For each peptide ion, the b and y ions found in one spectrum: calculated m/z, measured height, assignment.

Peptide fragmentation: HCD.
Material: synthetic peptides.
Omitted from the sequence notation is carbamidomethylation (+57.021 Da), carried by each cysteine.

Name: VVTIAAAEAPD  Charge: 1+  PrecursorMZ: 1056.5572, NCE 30
199.144:30.8 [b2+] 231.098:92.3 [y2+] 300.192:84.6 [b3+] 302.135:33.3 [y3+] 413.276:29.5 [b4+] 484.313:76.9 [b5+] 555.350:100.0 [b6+] 626.387:89.7 [b7+]
755.430:59.0 [b8+] 826.467:23.1 [b9+]

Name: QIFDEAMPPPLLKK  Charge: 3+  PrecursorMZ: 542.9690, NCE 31
147.113:9.0 [y1+] 242.150:5.0 [b2+] 275.208:2.0 [y2+] 348.244:16.0 [y6++] 389.218:1.0 [b3+] 396.771:75.0 [y7++] 462.291:4.0 [y8++] 504.245:3.0 [b4+]
598.429:25.0 [y5+] 619.844:4.0 [y11++] 633.288:8.0 [b5+] 693.378:4.0 [y12++] 695.481:53.0 [y6+] 704.325:21.0 [b6+] 792.534:100.0 [y7+] 835.365:4.0 [b7+]
923.575:5.0 [y8+]

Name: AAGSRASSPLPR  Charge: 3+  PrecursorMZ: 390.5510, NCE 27
143.081:9.0 [b2+] 175.119:2.0 [y1+] 241.658:4.0 [y4++] 272.172:6.0 [y2+] 385.256:2.0 [y3+] 482.309:7.0 [y4+] 485.775:3.0 [y9++] 514.286:100.0 [y10++]
549.804:43.0 [y11++] 569.341:1.0 [y5+] 688.337:2.0 [b8+] 727.410:1.0 [y7+]

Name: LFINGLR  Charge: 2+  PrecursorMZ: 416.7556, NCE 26
175.119:3.0 [y1+] 261.160:23.0 [b2+] 286.679:2.0 [y5++] 345.224:6.0 [y3+] 360.214:2.0 [y6++] 459.267:34.0 [y4+] 572.352:100.0 [y5+] 719.420:30.0 [y6+]

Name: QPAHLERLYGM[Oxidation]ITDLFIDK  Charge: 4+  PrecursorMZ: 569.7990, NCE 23
147.113:6.2 [y1+] 261.650:6.2 [y4++] 262.140:12.5 [y2+] 318.192:6.2 [y5++] 375.224:21.9 [y3+] 375.705:3.1 [y6++] 426.229:18.8 [y7++] 438.220:6.2 [b11+++]
482.771:3.1 [y8++] 509.598:6.2 [b13+++] 522.292:50.0 [y4+] 635.376:34.4 [y5+] 656.827:21.9 [b11++] 713.369:9.4 [b12++] 716.710:6.2 [y18+++] 750.403:100.0 [y6+]
821.406:9.4 [b14++] 851.451:56.2 [y7+] 877.948:3.1 [b15++] 964.535:9.4 [y8+]

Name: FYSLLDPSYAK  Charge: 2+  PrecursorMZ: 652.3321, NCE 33
147.113:4.0 [y1+] 218.150:5.0 [y2+] 311.139:25.0 [b2+] 381.213:6.0 [y3+] 398.171:14.0 [b3+] 468.245:4.0 [y4+] 565.298:100.0 [y5+] 680.325:22.0 [y6+]
793.409:26.0 [y7+] 906.493:12.0 [y8+] 993.525:55.0 [y9+] 1156.589:5.0 [y10+]

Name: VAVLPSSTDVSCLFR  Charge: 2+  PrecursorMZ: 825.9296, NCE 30
171.113:22.0 [b2+] 175.119:3.0 [y1+] 270.181:53.0 [b3+] 322.187:1.0 [y2+] 383.265:6.0 [b4+] 595.302:1.0 [y4+] 634.801:37.0 [y11++] 682.334:7.0 [y5+]
691.343:14.0 [y12++] 781.403:9.0 [y6+] 896.429:6.0 [y7+] 997.477:8.0 [y8+] 1084.509:7.0 [y9+] 1171.541:10.0 [y10+] 1268.594:100.0 [y11+] 1381.678:7.0 [y12+]
1480.746:2.0 [y13+]

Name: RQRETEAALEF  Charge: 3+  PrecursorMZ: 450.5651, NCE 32
166.086:63.0 [y1+] 285.167:2.0 [b2+] 285.659:2.0 [b4++] 400.704:11.0 [b6++] 436.223:25.0 [b7++] 471.741:100.0 [b8++] 528.283:60.0 [b9++] 592.805:74.0 [b10++]
871.438:1.0 [b7+] 942.475:6.0 [b8+] 1055.559:1.0 [b9+]

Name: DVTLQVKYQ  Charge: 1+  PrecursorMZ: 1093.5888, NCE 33
147.076:9.0 [y1+] 215.103:25.0 [b2+] 310.140:34.0 [y2+] 316.150:100.0 [b3+] 429.234:50.0 [b4+] 438.235:80.0 [y3+] 537.303:28.0 [y4+] 557.293:47.0 [b5+]
656.361:25.0 [b6+] 665.362:10.0 [y5+] 778.446:3.0 [y6+] 784.456:2.0 [b7+] 879.493:2.0 [y7+] 947.520:27.0 [b8+] 978.562:1.0 [y8+]

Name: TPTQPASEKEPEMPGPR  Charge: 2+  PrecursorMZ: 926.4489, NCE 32
175.119:1.0 [y1+] 199.108:15.0 [b2+] 272.172:1.0 [y2+] 300.155:6.0 [b3+] 426.246:17.0 [y4+] 428.214:33.0 [b4+] 525.267:1.0 [b5+] 557.286:18.0 [y5+]
596.304:4.0 [b6+] 628.801:3.0 [y11++] 664.319:1.0 [y12++] 683.336:1.0 [b7+] 686.329:1.0 [y6+] 712.846:57.0 [y13++] 776.875:5.0 [y14++] 783.382:51.0 [y7+]
812.378:2.0 [b8+] 827.399:10.0 [y15++] 875.925:19.0 [y16++] 912.424:18.0 [y8+] 940.473:2.0 [b9+] 1040.519:16.0 [y9+] 1069.516:6.0 [b10+] 1169.562:10.0 [y10+]
1256.594:16.0 [y11+] 1295.611:2.0 [b12+] 1327.631:11.0 [y12+] 1424.684:100.0 [y13+] 1426.652:2.0 [b13+] 1552.742:3.0 [y14+] 1653.790:4.0 [y15+]

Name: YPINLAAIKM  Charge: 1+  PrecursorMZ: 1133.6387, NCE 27
261.123:6.0 [b2+] 278.153:7.0 [y2+] 374.207:7.0 [b3+] 391.237:5.0 [y3+] 488.250:11.0 [b4+] 533.312:15.0 [y5+] 601.334:29.0 [b5+] 646.396:8.0 [y6+]
672.372:50.0 [b6+] 743.409:100.0 [b7+] 760.439:25.0 [y7+] 856.493:95.0 [b8+] 873.523:7.0 [y8+] 970.575:10.0 [y9+] 984.588:39.0 [b9+]

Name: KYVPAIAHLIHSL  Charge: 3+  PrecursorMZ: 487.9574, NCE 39
110.071:100.0 [imm. H] 132.102:15.0 [y1+] 219.134:21.0 [y2+] 235.142:32.0 [y4++] 280.166:1.0 [b5++] 292.166:6.0 [b2+] 356.193:35.0 [y3+] 360.214:5.0 [y6++]
391.234:14.0 [b3+] 395.732:4.0 [y7++] 440.756:11.0 [b8++] 452.274:4.0 [y8++] 469.277:9.0 [y4+] 487.793:3.0 [y9++] 488.287:19.0 [b4+] 497.298:3.0 [b9++]
536.319:7.0 [y10++] 559.324:11.0 [b5+] 582.361:7.0 [y5+] 672.408:4.0 [b6+] 719.420:7.0 [y6+] 743.445:6.0 [b7+] 790.457:7.0 [y7+] 880.504:1.0 [b8+]
903.541:3.0 [y8+] 974.578:3.0 [y9+] 1071.631:3.0 [y10+]

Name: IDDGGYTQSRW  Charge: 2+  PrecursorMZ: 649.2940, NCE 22
205.097:23.0 [y1+] 229.118:100.0 [b2+] 344.145:42.0 [b3+] 361.198:17.0 [y2+] 401.167:12.0 [b4+] 420.704:2.0 [y6++] 448.230:46.0 [y3+] 458.188:12.0 [b5+]
477.725:2.0 [y8++] 535.239:23.0 [y9++] 547.249:23.0 [b10++] 576.289:32.0 [y4+] 592.752:11.0 [y10++] 621.251:17.0 [b6+] 677.337:72.0 [y5+] 722.299:4.0 [b7+]
840.400:20.0 [y6+] 850.358:5.0 [b8+] 897.421:17.0 [y7+] 937.390:2.0 [b9+] 954.443:24.0 [y8+] 1069.470:50.0 [y9+] 1093.491:9.0 [b10+] 1184.497:34.0 [y10+]